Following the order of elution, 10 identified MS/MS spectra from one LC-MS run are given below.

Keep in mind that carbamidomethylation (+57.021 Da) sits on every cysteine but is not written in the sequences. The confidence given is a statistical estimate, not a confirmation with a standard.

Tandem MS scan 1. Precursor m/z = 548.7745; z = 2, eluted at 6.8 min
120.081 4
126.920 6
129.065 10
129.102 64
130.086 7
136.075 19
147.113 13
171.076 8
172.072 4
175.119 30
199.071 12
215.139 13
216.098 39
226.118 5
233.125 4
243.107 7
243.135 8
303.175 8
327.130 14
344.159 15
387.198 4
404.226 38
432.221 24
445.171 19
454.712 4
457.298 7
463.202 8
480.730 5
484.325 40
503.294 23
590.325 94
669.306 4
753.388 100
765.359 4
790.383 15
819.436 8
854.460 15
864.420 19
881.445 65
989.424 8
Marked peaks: y1 +R 175.12, y2 +Q 303.18, y3 +T 404.23, y4 +V 503.29, y5 +S 590.33, y6 +Y 753.39, y7 +Q 881.45, b2 +TN 216.10, b3 +Q 344.16, y3-NH3 387.20, y7-NH3 864.42, y7-H2O++ 432.22, b2-NH3 199.07, b3-NH3 327.13, internal NQ 243.11, immonium Y 136.08
Proposed peptide: TNQYSVTQR, probability 99%
Modifications: none

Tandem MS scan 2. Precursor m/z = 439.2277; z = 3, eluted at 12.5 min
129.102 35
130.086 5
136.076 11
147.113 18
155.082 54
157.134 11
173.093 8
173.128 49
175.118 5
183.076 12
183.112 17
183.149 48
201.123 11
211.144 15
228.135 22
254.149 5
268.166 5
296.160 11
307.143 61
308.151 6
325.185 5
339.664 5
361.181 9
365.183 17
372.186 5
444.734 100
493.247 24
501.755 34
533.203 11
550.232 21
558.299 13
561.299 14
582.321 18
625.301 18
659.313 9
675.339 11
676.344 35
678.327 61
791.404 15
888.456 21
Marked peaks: y1 +K 147.11, y2 +C 307.14, y4 +QD 550.23, y5 +K 678.33, y5++ 339.66, y6 +I 791.40, y7 +P 888.46, y7++ 444.73, y8++ +N 501.76, y9++ +L 558.30, y1-H2O 129.10, y1-NH3 130.09, y4-NH3 533.20, y8-NH3++ 493.25, b2-H2O 183.08, b3-H2O 296.16, a2 173.09, internal PI-CO 183.15, internal PI 211.14, internal LN 228.14, internal LNP 325.19, internal KQD 372.19, internal PIKQD 582.32
Proposed peptide: EALNPIKQDCK, probability 99%
Modifications: only the fixed ones

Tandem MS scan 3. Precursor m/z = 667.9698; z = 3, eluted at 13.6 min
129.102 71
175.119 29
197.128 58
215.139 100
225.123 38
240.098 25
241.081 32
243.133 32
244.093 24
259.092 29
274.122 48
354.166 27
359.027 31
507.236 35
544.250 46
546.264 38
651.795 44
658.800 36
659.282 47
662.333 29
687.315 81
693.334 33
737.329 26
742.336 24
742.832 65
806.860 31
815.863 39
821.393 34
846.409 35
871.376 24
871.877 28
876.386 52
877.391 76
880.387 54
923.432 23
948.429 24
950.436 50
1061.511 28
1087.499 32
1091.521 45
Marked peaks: y1 +R 175.12, y4 +NSM 507.24, y6 +SV 693.33, y7 +Q 821.39, y8 +E 950.44, y9 +H 1087.50, y9++ 544.25, y11++ +SQ 651.80, y12++ +A 687.32, y14++ +EQ 815.86, y15++ +E 880.39, b2 +EL 243.13, y13-H2O++ 742.34, y13-NH3++ 742.83, y14-H2O++ 806.86, y15-H2O++ 871.38, y15-NH3++ 871.88, b2-H2O 225.12, b3-H2O 354.17, a2 215.14, internal EE-H2O 241.08, internal EE 259.09
Proposed peptide: ELEEQASQHEQSVNSMR, probability 99%
Modifications: none

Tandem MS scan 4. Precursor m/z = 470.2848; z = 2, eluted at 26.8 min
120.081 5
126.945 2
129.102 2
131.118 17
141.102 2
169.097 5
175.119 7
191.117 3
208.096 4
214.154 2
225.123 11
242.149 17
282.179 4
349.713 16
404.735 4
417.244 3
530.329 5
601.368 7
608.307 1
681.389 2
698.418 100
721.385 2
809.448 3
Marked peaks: y1 +R 175.12, y3 +LE 417.24, y4 +L 530.33, y5 +A 601.37, y6 +P 698.42, y6++ 349.71, b2 +IQ 242.15, y6-NH3 681.39, y7-NH3 809.45, y7-H2O++ 404.74, b2-NH3 225.12, a2 214.15, internal PA-CO 141.10, internal PA 169.10, internal PAL 282.18
Proposed peptide: IQPALLER, probability 99%
Modifications: none

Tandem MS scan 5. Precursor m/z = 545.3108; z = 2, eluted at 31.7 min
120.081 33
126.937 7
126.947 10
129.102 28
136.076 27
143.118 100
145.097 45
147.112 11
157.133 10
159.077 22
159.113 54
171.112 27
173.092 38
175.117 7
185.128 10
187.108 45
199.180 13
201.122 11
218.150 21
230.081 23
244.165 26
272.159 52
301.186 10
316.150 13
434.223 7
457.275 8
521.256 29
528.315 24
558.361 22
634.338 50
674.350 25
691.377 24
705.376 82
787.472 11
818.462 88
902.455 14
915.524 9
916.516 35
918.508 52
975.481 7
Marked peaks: y1 +K 147.11, y2 +A 218.15, y4 +SE 434.22, y5 +S 521.26, y6 +L 634.34, y7 +A 705.38, y8 +L 818.46, b2 +TG 159.08, b3 +I 272.16, y1-H2O 129.10, y2-NH3 201.12, y9-H2O++ 457.28, a3 244.17
Proposed peptide: TGILALSSEAK, probability 99%
Modifications: none

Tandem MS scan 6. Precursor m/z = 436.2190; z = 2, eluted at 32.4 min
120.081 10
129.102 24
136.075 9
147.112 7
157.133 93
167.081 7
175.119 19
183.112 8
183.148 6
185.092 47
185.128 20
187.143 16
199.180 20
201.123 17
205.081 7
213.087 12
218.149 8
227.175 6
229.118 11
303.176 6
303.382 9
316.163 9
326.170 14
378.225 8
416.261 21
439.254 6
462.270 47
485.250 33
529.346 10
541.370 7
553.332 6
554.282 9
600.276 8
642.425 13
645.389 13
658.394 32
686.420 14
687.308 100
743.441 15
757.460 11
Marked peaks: y1 +R 175.12, y3 +YF 485.25, y4 +D 600.28, y5 +S 687.31, b2 +AI 185.13, a2 157.13, immonium F 120.08, immonium Y 136.08
Proposed peptide: AISDYFR, probability 90%
Modifications: none

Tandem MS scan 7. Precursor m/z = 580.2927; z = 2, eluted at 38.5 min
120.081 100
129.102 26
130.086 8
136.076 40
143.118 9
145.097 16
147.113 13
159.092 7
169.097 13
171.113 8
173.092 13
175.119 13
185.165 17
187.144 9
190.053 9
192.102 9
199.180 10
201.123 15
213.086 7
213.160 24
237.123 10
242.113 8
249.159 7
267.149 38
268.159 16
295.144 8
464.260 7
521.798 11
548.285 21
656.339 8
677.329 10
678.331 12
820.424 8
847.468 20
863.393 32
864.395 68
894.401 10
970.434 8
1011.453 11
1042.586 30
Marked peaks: y1 +K 147.11, y5 656.34, b2 +VA 171.11, y1-H2O 129.10, y1-NH3 130.09, y2-NH3 201.12, a2 143.12, immonium F 120.08, immonium Y 136.08
Proposed peptide: VADFAFQYAK, probability 90%
Modifications: none

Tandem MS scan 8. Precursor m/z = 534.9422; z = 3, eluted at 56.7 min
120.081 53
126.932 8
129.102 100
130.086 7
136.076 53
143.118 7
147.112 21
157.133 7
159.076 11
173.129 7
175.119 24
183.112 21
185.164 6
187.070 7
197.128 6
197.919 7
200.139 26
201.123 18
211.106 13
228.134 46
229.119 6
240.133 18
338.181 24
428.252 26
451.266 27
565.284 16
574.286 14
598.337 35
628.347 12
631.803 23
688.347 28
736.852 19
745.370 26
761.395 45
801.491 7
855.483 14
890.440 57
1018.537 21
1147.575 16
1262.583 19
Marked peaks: y1 +R 175.12, y2 +Y 338.18, y3 +I 451.27, y4 +F 598.34, y5 +Y 761.40, y6 +E 890.44, y7 +K 1018.54, y8 +E 1147.58, y8++ 574.29, y9 +D 1262.58, y9++ 631.80, y10++ +L 688.35, y11++ +N 745.37, b2 +IN 228.13, y8-H2O++ 565.28, y11-NH3++ 736.85, b2-NH3 211.11, a2 200.14, internal LD-CO 201.12, internal LD 229.12, immonium F 120.08, immonium Y 136.08
Proposed peptide: INLDEKEYFIYR, probability 99%
Modifications: none

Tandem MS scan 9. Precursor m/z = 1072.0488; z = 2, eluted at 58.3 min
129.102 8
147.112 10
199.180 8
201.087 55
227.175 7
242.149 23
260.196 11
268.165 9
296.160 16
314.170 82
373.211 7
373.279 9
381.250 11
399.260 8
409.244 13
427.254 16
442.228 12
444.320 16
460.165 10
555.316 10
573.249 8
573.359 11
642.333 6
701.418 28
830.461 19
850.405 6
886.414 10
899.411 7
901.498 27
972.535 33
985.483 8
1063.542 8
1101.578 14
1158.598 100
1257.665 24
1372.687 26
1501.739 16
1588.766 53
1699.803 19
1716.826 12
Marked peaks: y1 +K 147.11, y2 +I 260.20, y3 +L 373.28, y4 +A 444.32, y5 +E 573.36, y7 +GA 701.42, y8 +E 830.46, y9 +A 901.50, y10 +A 972.54, y11 +E 1101.58, y12 +G 1158.60, y13 +V 1257.67, y14 +D 1372.69, y15 +E 1501.74, y16 +S 1588.77, y17 +Q 1716.83, b2 +EA 201.09, b3 +I 314.17, b4 +I 427.25, b5 +Q 555.32, b8 +SED 886.41, b9 +V 985.48, y1-H2O 129.10, y17-NH3 1699.80, y17-NH3++ 850.41, b3-H2O 296.16, b4-H2O 409.24, a4 399.26, internal II-CO 199.18, internal II 227.18, internal IQ 242.15, internal QSED 460.17
Proposed peptide: EAIIQSEDVGEAAEGAEALIK, probability 90%
Modifications: none

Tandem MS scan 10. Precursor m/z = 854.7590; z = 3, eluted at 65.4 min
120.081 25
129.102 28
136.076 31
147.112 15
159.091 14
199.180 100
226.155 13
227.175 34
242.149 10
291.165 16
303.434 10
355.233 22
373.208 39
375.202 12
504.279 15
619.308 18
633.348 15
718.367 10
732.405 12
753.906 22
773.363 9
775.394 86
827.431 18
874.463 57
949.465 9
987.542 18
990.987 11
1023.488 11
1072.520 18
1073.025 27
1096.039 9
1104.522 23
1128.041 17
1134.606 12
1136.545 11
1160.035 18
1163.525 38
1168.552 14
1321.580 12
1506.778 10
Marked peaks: y1 +K 147.11, y3 +GS 291.17, y5 +NV 504.28, y6 +D 619.31, y7 +V 718.37, y8 +G 775.39, y9 +V 874.46, y10 +L 987.54, y11 +F 1134.61, y14 +PKM[Oxidation] 1506.78, y14++ 753.91, y15++ +F 827.43, y17++ +DE 949.47, y19++ +YM[Oxidation] 1104.52, y20++ +Q 1168.55, b2 +LI 227.18, b3 +Q 355.23, b19++ 1136.55, y1-H2O 129.10, y4-NH3 373.21, y19-CH4SO++ 1072.52, y20-NH3++ 1160.04, b19-NH3++ 1128.04, a2 199.18, internal PK 226.16, internal IQ 242.15, internal PKM[Oxidation]FLV 732.41, immonium F 120.08, immonium Y 136.08, y19-CH4SO++ M+1 1073.03
Proposed peptide: LIQYM[Oxidation]DEFPKM[Oxidation]FLVGVDNVGSK, probability 99%
Modifications: oxidation on M5 and oxidation on M11

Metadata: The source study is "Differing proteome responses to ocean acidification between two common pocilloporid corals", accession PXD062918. The biological source of the sample is Stylophora pistillata. Experimental condition: material: whole body tissue; treatment: seawater pCO2 ~940 ppm; time: 62 days; medium: seawater at 28 C; method: Q Exactive HF, label-free. The protein sample was treated with trypsin for digestion. Fragmentation used: HCD.